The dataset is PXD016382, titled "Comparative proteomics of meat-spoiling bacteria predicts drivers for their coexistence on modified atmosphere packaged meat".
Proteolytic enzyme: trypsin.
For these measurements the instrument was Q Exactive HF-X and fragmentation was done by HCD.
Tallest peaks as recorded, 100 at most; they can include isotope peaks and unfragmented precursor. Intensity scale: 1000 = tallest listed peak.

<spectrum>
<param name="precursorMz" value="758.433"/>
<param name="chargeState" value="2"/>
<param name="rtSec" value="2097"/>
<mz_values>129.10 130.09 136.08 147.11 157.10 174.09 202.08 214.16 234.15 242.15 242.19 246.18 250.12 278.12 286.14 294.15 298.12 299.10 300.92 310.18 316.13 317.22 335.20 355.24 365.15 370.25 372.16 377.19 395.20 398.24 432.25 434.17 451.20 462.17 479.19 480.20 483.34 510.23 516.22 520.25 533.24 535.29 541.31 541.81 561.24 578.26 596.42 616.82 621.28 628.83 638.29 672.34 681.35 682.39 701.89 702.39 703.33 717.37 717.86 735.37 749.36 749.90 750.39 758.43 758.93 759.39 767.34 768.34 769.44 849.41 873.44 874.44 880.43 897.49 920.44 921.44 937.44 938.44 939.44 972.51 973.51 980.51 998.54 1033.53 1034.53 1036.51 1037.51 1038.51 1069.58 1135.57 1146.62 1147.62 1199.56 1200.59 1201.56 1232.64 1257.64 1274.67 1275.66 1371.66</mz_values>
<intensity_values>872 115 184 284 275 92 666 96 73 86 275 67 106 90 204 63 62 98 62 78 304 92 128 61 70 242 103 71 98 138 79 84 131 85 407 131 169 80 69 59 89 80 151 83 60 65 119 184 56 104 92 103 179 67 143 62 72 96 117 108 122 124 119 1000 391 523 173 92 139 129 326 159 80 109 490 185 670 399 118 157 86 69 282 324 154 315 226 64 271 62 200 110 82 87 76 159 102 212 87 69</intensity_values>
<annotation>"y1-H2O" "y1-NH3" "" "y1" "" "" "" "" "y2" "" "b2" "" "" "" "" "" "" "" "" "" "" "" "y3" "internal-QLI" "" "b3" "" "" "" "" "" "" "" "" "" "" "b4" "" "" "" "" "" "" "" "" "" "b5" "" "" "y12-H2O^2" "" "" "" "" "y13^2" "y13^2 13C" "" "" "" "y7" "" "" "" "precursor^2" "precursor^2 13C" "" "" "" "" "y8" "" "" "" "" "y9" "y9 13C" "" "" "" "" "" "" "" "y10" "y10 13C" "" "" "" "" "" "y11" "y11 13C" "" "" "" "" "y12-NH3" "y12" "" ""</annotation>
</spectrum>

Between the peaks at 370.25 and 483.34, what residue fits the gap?
Measured gap 113.09 versus residue mass 113.08: a match to leucine or isoleucine (L/I).

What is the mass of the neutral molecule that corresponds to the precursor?
Multiplying (m/z − 1.00728) by 2 gives a neutral mass of 1514.851 Da.

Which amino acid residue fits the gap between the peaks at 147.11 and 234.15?
Between the peaks lies a gap of 87.04, matching serine (S), for which the residue mass is 87.03.

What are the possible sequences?
LKQLIANGDEVTSK - 0.99
Looks chimeric with: NSNYVGIEQDTM[Oxidation]K (2+), giving 202.08 [b2] | 294.15 [y2] | 316.13 [b3] | 395.20 [y3] | 479.19 [b4] | 510.23 [y4] | 578.26 [b5] | 638.29 [y5] | 767.34 [y6] | 937.44 [y8] | 1036.51 [y9]